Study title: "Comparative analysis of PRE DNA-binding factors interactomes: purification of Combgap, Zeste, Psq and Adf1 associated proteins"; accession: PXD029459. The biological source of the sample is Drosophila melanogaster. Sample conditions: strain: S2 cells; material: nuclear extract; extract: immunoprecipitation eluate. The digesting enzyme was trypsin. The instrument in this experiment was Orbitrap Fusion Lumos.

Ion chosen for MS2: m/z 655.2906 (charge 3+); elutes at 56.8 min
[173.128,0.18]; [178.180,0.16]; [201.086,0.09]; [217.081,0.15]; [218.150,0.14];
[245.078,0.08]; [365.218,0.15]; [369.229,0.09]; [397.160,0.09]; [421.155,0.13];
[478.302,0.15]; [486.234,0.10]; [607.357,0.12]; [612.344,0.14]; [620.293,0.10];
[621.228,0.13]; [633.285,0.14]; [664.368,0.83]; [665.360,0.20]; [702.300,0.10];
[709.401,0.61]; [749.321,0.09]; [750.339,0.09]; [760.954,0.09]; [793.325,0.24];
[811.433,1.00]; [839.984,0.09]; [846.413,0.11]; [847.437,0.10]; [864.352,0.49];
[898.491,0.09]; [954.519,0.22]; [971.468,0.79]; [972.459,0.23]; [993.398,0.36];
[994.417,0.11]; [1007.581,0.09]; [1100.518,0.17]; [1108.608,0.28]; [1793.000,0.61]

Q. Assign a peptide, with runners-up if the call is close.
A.
- DEKPYC(cam)AEC(cam)FGELFAK, 99%

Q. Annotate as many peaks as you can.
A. 218.150 = y2+ +AK, 365.218 = y3+ +F, 478.302 = y4+ +L, 607.357 = y5+ +E, 664.368 = y6+ +G, 811.433 = y7+ +F, 971.468 = y8+ +C(cam), 486.234 = y8++, 1100.518 = y9+ +E, 245.078 = b2+ +DE, 633.285 = b5+ +KPY, 793.325 = b6+ +C(cam), 397.160 = b6++, 864.352 = b7+ +A, 993.398 = b8+ +E, 217.081 = a2+, 201.086 = internal-AE, 421.155 = internal-PYC(cam)

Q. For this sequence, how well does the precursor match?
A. Error in ppm: +0.4 (calculated m/z 655.2903).